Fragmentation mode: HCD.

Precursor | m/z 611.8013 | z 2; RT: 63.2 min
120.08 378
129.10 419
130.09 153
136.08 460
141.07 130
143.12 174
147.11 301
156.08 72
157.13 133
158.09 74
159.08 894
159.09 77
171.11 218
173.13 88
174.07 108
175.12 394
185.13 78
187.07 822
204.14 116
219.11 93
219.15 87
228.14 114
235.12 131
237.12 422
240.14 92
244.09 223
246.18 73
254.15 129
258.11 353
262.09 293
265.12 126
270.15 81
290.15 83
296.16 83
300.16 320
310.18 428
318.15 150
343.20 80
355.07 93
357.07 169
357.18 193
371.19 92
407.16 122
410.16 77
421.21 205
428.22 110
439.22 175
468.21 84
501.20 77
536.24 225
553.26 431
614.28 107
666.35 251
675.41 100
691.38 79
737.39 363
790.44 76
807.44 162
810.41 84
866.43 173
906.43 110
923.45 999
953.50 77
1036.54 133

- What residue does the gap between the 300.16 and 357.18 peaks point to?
  Gap of 57.02 observed, consistent with residue mass 57.02 for glycine (G).

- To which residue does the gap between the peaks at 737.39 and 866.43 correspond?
  The interval measures 129.04 and matches glutamate (E), residue mass 129.04.

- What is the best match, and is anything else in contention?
  DALGEAINEYK, 99%

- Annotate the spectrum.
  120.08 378 unknown
129.10 419 y1-H2O
130.09 153 y1-NH3
136.08 460 Y immonium
141.07 130 unknown
143.12 174 int LG-CO
147.11 301 y1
156.08 72 unknown
157.13 133 int AL-CO
158.09 74 unknown
159.08 894 a2
159.09 77 unknown
171.11 218 int LG
173.13 88 unknown
174.07 108 unknown
175.12 394 unknown
185.13 78 int AL
187.07 822 b2
204.14 116 unknown
219.11 93 unknown
219.15 87 unknown
228.14 114 int IN
235.12 131 unknown
237.12 422 unknown
240.14 92 unknown
244.09 223 int NE
246.18 73 unknown
254.15 129 unknown
258.11 353 int GEA
262.09 293 unknown
265.12 126 unknown
270.15 81 unknown
290.15 83 unknown
296.16 83 unknown
300.16 320 b3
310.18 428 y2
318.15 150 unknown
343.20 80 unknown
355.07 93 unknown
357.07 169 unknown
357.18 193 b4
371.19 92 int ALGE
407.16 122 int NEY
410.16 77 unknown
421.21 205 y3-H2O
428.22 110 int EAIN
439.22 175 y3
468.21 84 b5-H2O
501.20 77 unknown
536.24 225 y4-NH3
553.26 431 y4
614.28 107 unknown
666.35 251 y5
675.41 100 unknown
691.38 79 unknown
737.39 363 y6
790.44 76 unknown
807.44 162 unknown
810.41 84 unknown
866.43 173 y7
906.43 110 y8-NH3
923.45 999 y8
953.50 77 unknown
1036.54 133 y9

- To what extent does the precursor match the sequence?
  The error is +0.3 ppm, given a calculated m/z of 611.8011.

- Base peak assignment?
  The peak at m/z 923.45 is the ion y8, which here means the last 8 residues (GEAINEYK), charge 1+.

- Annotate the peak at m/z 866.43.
  The ion y7 gives the peak at m/z 866.43; it corresponds to the last 7 residues (EAINEYK), charge 1+.

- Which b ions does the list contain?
  b2, b3 and b4.